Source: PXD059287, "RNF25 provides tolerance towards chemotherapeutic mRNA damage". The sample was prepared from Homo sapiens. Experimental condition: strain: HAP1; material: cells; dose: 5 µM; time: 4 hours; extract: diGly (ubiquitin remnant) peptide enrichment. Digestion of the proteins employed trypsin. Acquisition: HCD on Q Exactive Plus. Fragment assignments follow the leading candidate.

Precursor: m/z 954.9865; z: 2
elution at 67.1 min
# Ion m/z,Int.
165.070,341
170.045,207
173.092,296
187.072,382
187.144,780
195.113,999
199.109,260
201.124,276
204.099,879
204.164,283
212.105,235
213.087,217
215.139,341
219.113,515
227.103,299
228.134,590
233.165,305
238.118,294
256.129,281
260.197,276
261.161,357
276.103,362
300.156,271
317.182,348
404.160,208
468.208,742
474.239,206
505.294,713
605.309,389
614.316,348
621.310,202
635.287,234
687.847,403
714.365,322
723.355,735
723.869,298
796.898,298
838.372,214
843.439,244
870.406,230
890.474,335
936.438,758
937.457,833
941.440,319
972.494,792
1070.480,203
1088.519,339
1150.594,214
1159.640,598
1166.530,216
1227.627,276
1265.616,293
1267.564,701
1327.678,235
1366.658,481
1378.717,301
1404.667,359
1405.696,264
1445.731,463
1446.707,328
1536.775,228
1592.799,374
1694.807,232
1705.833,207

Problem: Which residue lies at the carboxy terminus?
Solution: Alanine (A).

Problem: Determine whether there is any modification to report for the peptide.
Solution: Yes. To be listed: a SILAC label on K4.

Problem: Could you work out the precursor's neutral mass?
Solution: Result 1907.958 Da; calc: (m/z − 1.00728) × 2.

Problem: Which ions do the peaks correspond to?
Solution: 204.099 is y2, 317.182 is y3, 1404.667 is y14, 173.092 is b2, 505.294 is b5, 843.439 is b9, 972.494 is b10, 1227.627 is b13, 614.316 is b13++, 687.847 is b14++, 1445.731 is b15, 723.355 is b15++, 1592.799 is b16, 796.898 is b16++, 187.072 is y2-NH3, 300.156 is y3-NH3, 605.309 is b13-H2O++, 714.365 is b15-H2O++, 238.118 is internal-PSA-H2O, 256.129 is internal-PSA, 468.208 is internal-PPGSE

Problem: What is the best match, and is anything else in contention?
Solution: TAAK[Label:2H(4)]EPPGSEPSAFAFLNA - secure

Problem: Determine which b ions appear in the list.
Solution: b2, b5, b9, b10, b13, b14, b15 and b16.